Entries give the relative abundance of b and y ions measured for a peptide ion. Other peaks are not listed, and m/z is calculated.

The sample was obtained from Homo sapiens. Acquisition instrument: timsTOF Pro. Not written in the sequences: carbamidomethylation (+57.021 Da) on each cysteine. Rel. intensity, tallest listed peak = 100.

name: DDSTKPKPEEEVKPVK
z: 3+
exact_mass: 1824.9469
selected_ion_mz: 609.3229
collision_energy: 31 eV
moz: [318.093,343.234,419.141,527.793,699.440,704.414,754.938,798.454,828.483,1054.578,1279.726]
h: [56,100,48,76,63,58,88,84,30,87,55]
annotation: ["b3","y3","b4","y9++","y6","y12++","y13++","y14++","y7","y9","y11"]

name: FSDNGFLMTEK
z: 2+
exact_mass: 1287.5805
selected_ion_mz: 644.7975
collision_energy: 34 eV
moz: [377.203,508.244,621.328,668.267,768.396,825.417,939.460,1054.487,1141.519,1142.482]
h: [64,100,76,17,88,60,70,49,57,39]
annotation: ["y3","y4","y5","b6","y6","y7","y8","y9","y10","b10"]

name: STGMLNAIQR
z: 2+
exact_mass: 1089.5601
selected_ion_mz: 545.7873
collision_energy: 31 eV
moz: [377.149,416.262,487.299,490.233,601.342,675.313,714.426,902.488]
h: [63,53,69,51,100,27,62,68]
annotation: ["b4","y3","y4","b5","y5","b7","y6","y8"]

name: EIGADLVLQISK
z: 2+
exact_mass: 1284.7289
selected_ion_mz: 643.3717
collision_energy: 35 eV
moz: [347.229,475.287,588.372,599.304,687.440,800.524,915.551,986.588,1043.609,1156.694]
h: [85,42,73,67,52,100,35,26,37,34]
annotation: ["y3","y4","y5","b6","y6","y7","y8","y9","y10","y11"]